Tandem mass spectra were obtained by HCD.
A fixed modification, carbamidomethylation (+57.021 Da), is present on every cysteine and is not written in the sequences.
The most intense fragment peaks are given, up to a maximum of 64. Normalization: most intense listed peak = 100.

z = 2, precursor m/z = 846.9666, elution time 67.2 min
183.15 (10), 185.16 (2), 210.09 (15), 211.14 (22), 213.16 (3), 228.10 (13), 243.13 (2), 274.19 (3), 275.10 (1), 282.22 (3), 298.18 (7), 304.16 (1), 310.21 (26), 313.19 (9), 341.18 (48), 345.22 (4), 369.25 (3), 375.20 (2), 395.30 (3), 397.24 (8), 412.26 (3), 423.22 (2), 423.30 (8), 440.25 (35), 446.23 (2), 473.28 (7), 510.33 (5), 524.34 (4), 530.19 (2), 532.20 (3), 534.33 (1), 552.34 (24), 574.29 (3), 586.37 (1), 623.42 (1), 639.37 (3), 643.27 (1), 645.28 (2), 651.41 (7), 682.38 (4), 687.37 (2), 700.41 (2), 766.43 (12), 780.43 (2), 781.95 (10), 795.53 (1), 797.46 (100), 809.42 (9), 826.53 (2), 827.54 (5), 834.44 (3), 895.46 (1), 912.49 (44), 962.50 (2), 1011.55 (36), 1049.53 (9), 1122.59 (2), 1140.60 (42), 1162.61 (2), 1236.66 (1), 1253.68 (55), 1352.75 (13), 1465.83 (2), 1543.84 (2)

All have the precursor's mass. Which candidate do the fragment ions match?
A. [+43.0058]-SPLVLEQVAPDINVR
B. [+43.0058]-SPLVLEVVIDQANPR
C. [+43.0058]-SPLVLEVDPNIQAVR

C

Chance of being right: 0.99
Assignments:
183.15	internal PL-28
185.16	internal LV-28
210.09	b2-18
211.14	internal PL
213.16	internal LV
228.10	b2
243.13	internal LE
274.19	y2
310.21	internal PLV
313.19	a3
341.18	b3
345.22	y3
412.26	a4
423.30	internal PLVL
440.25	b4
473.28	y4
552.34	internal PLVLE
586.37	y5
651.41	internal PLVLEV
682.38	b6
700.41	y6
780.43	y7-17
781.95	y14(2+)
797.46	y7
895.46	y8-17
912.49	y8
1011.55	y9
1122.59	y10-18
1140.60	y10
1236.66	y11-17
1253.68	y11
1352.75	y12
1465.83	y13